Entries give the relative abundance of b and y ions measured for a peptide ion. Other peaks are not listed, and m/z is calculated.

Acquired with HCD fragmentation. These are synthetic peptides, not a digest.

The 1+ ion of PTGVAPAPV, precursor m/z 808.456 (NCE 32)
199.108 7 b2
215.139 100 y2
256.129 14 b3
286.176 8 y3
355.198 33 b4
383.229 37 y4
426.235 40 b5
454.266 17 y5
523.287 15 b6
594.325 30 b7
691.377 2 b8

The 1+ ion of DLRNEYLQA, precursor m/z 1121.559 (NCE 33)
218.114 4 y2
229.118 5 b2
331.198 2 y3
385.219 17 b3
499.262 5 b4
628.305 18 b5
791.368 6 b6
893.448 4 y7
904.452 6 b7
1006.532 100 y8
1032.511 12 b8

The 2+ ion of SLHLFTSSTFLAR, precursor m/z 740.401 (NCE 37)
175.119 19 y1
246.156 3 y2
338.182 99 b3
359.240 3 y3
451.266 15 b4
506.309 3 y4
598.335 3 b5
607.356 3 y5
640.343 6 y11^2
694.388 8 y6
781.420 18 y7
882.468 44 y8
1029.536 100 y9
1142.620 59 y10
1279.679 5 y11

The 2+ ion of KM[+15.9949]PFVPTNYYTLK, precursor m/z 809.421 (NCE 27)
147.113 6 y1
260.197 6 y2
276.138 92 b2
361.245 9 y3
500.261 3 y8^2
520.259 5 b4
524.308 5 y4
547.771 3 b9^2
549.795 2 y9^2
619.327 21 b5
629.302 2 b10^2
671.856 23 y11^2
679.826 5 b11^2
687.371 3 y5
736.368 7 b12^2
745.373 41 y12^2
801.414 9 y6
902.462 2 y7
931.471 3 b8
999.515 100 y8
1094.534 3 b9
1098.583 16 y9
1245.651 4 y10
1257.597 2 b10
1342.704 95 y11
1358.645 1 b11
1489.740 1 y12

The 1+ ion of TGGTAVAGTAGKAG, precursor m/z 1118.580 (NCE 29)
275.171 7 y3
317.146 4 b4
332.193 10 y4
388.183 24 b5
403.230 16 y5
487.251 31 b6
504.278 21 y6
558.288 22 b7
561.299 69 y7
615.310 10 b8
632.336 78 y8
716.357 21 b9
731.405 23 y9
787.394 26 b10
802.442 13 y10
844.416 12 b11
903.489 6 y11
960.511 13 y12
972.511 40 b12
1017.532 6 y13
1043.548 100 b13

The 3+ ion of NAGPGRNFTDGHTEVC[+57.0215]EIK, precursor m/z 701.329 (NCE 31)
147.113 100 y1
186.087 53 b2
243.109 15 b3
260.197 78 y2
508.247 25 y8^2
536.758 32 y9^2
549.270 34 y4
612.779 22 b12^2
648.339 21 y5
663.303 49 b13^2
667.327 17 b7
727.824 34 b14^2
777.381 77 y6
857.374 31 b16^2
878.429 73 y7
915.443 13 b9
921.895 81 b17^2
930.439 26 y16^2
958.950 71 y17^2
994.468 13 y18^2
1030.470 68 b10
1072.509 12 y9
1087.492 54 b11
1224.550 22 b12

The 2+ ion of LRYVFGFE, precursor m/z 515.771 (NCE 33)
148.060 60 y1
270.192 6 b2
295.129 23 y2
352.150 2 y3
433.256 5 b3
499.219 4 y4
532.324 16 b4
679.393 22 b5
736.414 100 b6
883.482 35 b7
917.452 1 y7